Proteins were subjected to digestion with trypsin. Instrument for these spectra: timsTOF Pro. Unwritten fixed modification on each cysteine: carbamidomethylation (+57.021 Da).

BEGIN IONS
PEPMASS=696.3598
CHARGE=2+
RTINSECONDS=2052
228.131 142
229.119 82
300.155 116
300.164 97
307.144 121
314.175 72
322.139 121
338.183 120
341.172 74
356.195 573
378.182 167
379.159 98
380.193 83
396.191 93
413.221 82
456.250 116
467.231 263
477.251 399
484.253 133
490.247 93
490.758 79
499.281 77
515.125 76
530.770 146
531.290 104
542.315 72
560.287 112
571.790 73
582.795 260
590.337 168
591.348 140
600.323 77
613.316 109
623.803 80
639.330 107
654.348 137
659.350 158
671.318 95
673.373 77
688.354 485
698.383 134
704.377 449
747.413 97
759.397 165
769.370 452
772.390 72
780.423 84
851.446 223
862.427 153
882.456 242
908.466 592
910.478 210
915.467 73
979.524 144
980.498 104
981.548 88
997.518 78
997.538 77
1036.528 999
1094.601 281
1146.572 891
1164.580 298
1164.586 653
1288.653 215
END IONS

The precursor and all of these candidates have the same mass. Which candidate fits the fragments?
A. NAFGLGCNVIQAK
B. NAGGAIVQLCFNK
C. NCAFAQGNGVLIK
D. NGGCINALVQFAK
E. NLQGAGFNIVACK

NLQGAGFNIVACK, listed as E.

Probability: 99%
Fragment annotation: 1036.528 [y10], 908.466 [y8], 356.195 [b3], 688.354 [b7], 704.377 [y6], 477.251 [y4], 1164.580 [y11], 467.231 [b5-NH3], 582.795 [y11^2], 851.446 [y7], 590.337 [y5], 378.182 [y3], 228.131 [b2], 484.253 [b5], 307.144 [y2], 338.183 [b3-H2O], 639.330 [y12^2], 671.318 [b7-NH3], 396.191 [b4-NH3], 490.247 [y9^2], 413.221 [b4], 997.518 [b10-NH3], 915.467 [b9]